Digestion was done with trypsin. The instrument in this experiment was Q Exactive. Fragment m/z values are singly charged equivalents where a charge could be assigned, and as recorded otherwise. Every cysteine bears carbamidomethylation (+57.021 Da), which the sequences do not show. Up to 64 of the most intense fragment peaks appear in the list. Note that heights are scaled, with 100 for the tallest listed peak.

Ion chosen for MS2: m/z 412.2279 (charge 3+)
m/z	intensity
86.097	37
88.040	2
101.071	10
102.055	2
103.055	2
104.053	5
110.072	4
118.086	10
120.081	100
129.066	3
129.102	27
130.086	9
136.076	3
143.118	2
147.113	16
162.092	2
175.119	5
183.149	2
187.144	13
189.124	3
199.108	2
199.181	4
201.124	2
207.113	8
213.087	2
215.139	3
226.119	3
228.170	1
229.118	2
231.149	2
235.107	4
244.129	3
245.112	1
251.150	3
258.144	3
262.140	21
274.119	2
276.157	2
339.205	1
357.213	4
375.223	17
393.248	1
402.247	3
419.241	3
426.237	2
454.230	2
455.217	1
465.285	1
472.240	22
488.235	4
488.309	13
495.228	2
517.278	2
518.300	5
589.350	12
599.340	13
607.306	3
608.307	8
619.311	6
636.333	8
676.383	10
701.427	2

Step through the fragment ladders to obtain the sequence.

The precursor m/z of 412.2279 at charge 3+ translates to a neutral mass of 1233.662 Da.

y ions, from the C-terminus, starting at water plus a proton (19.018):
y1 147.113: +128.095 = K
y2 262.140: +115.027 = D
y3 375.223: +113.083 = L/I
y4 488.309: +113.086 = L/I
Interval from the last y ion to the full peptide (MH+): 746.36 = residues not identified by this step

We read the b series from the N-terminus, starting from a proton (1.007):
b2 228.170: +227.163 = a mass that would fit K + V
b3 357.213: +129.043 = E
b4 472.240: +115.027 = D
b5 619.311: +147.071 = F

Given the precursor mass, the b ion at 619.311 and the y ion at 488.309 break bonds that are 128.06 apart: Q

Sequence with mass gaps: {227.163}EDFQLLDK. Read L as L or I.

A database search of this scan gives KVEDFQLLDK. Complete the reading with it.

KV accounts for the 227.163 gap (calc. 227.163).
Calculated mass 1233.661 Da; observed 1233.662 Da.

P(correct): 99%
Fragment ions:
mz,ion
86.097,imm. L/I
88.040,imm. D
101.071,imm. Q
102.055,imm. E
120.081,imm. F
129.102,y1-H2O
130.086,y1-NH3
147.113,y1
201.124,int. VE-CO
228.170,b2
229.118,int. VE
244.129,y2-H2O
245.112,y2-NH3
262.140,y2
339.205,b3-H2O
357.213,b3
375.223,y3
454.230,b4-H2O
455.217,b4-NH3
472.240,b4
488.309,y4
599.340,y5-NH3
619.311,b5